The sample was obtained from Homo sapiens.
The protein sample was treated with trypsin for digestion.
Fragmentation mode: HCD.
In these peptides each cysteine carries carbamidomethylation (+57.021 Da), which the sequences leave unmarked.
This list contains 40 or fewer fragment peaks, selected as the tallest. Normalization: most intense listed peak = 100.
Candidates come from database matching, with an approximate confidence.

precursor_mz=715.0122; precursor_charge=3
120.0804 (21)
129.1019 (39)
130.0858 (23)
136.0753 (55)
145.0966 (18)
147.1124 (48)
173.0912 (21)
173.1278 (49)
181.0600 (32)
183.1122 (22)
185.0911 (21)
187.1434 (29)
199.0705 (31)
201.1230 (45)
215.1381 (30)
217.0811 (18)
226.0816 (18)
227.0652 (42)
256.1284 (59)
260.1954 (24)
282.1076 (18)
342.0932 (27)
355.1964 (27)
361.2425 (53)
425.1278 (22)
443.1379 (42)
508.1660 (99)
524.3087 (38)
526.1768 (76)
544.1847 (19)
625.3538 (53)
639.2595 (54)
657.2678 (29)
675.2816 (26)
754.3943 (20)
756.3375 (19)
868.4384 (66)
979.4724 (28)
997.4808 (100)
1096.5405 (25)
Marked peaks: 129.1019 (y(1)-H2O) | 130.0858 (y(1)-NH3) | 136.0753 (Imm-Y) | 145.0966 (internal-TA-CO) | 147.1124 (y(1)) | 173.0912 (internal-TA) | 173.1278 (internal-VT-CO) | 183.1122 (internal-VT-H2O) | 187.1434 (internal-TL-CO) | 201.1230 (internal-VT) | 215.1381 (internal-TL) | 217.0811 (a(2)) | 227.0652 (b(2)-H2O) | 260.1954 (y(2)) | 342.0932 (b(3)-H2O) | 361.2425 (y(3)) | 443.1379 (b(4)-H2O) | 524.3087 (y(4)) | 544.1847 (b(5)-H2O) | 625.3538 (y(5)) | 657.2678 (b(6)-H2O) | 675.2816 (b(6)) | 754.3943 (y(6)) | 756.3375 (b(7)-H2O) | 868.4384 (y(7)) | 979.4724 (y(8)-H2O) | 997.4808 (y(8)) | 1096.5405 (y(9))
Best match: EDDTTLVTATVENETYTLK (confidence 99%)
PTMs: none
Formula: C91H147N21O38
Monoisotopic mass: 2142.0216 Da
Precursor mass error: -3.2 ppm
Explained intensity: 68%
Cleavages seen: 10 of 18
Protein match: Interleukin-13 receptor subunit alpha-2 (IL13RA2, Q14627)
Neutral mass: 2142.015 Da
Order taken from the database: E1-L6, V7-T10